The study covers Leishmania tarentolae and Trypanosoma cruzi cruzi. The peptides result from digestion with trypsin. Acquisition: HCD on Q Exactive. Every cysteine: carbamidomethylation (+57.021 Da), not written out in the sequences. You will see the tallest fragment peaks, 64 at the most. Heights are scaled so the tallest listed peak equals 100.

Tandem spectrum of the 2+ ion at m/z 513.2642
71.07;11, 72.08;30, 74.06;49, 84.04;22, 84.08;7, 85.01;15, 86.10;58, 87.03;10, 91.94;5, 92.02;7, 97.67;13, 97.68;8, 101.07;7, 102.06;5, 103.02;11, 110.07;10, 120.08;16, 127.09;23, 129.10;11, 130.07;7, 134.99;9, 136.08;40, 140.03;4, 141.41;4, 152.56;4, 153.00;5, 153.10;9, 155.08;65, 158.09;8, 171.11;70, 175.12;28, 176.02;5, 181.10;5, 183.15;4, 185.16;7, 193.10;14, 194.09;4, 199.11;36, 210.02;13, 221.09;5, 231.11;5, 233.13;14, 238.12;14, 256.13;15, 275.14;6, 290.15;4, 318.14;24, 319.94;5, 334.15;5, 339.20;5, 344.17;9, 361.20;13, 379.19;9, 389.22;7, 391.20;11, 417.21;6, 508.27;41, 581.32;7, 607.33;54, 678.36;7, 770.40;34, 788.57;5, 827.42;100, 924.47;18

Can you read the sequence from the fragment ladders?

Charge 2+ and m/z 513.2642 put the neutral mass of the precursor at 1024.514 Da.

Start at 19.018 (water plus a proton) and follow the y series from the C-terminus:
y1 175.12: +156.10 = R
y2 361.20: +186.08 = W
y3 508.27: +147.07 = F
y4 607.33: +99.06 = V
y5 770.40: +163.07 = Y
y6 827.42: +57.02 = G
y7 924.47: +97.05 = P
Difference between MH+ and the last y ion: 101.05 = T

We read the b series from the N-terminus, starting from a proton (1.007):
b2 199.11: +198.10 = possibly P + T
b3 256.13: +57.02 = G

TPGYVFWR matches; calculated mass 1024.513 Da.

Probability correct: 0.99
Ion assignments:
- y1+, 175.12
- y2+, 361.20
- y3+, 508.27
- y4+, 607.33
- y5+, 770.40
- y6+, 827.42
- y7+, 924.47
- b2+, 199.11
- b3+, 256.13
- y1-NH3+, 158.09
- y2-NH3+, 344.17
- b2-H2O+, 181.10
- b3-H2O+, 238.12
- a1+, 74.06
- a2+, 171.11
- internal PG-CO, 127.09
- internal PG, 155.08
- internal GY-CO, 193.10
- internal GY, 221.09
- internal PGY, 318.14
- internal FW, 334.15
- internal PGYV, 417.21
- Imm-V, 72.08
- Imm-F, 120.08
- Imm-Y, 136.08